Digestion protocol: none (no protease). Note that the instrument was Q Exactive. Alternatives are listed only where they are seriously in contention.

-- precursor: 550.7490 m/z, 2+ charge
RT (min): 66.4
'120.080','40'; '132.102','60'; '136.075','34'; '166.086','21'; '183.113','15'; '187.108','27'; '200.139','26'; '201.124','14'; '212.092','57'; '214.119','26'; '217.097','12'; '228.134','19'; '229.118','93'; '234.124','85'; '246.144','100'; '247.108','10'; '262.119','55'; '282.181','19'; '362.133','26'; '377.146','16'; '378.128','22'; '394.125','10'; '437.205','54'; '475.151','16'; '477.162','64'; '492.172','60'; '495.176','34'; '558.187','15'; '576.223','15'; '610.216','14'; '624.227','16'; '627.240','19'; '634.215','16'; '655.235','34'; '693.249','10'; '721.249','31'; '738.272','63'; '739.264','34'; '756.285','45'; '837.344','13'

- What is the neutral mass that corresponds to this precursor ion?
  1099.483 Da, found by subtracting 1.00728 from the m/z and multiplying the difference by 2.

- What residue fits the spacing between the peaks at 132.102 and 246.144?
  Gap: 114.042 | Match: asparagine (N) | Residue mass: 114.043

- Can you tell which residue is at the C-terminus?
  L/I, that is, leucine or isoleucine.

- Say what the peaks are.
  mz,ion
132.102,y1 +L
246.144,y2 +N
262.119,b2 +NF
377.146,b3 +D
492.172,b4 +D
655.235,b5 +Y
756.285,b6 +T
228.134,y2-H2O
229.118,y2-NH3
475.151,b4-NH3
738.272,b6-H2O
739.264,b6-NH3
837.344,b7-H2O
234.124,a2
627.240,a5
183.113,int(TV-H2O)
201.124,int(TV)
214.119,int(VN)
378.128,int(FDD)
394.125,int(DDY)
495.176,int(DDYT)
120.080,Imm-F
136.075,Imm-Y

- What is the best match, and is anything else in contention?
  NFDDYTVNL
Confidence: near certain

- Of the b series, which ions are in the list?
  b2, b3, b4, b5 and b6.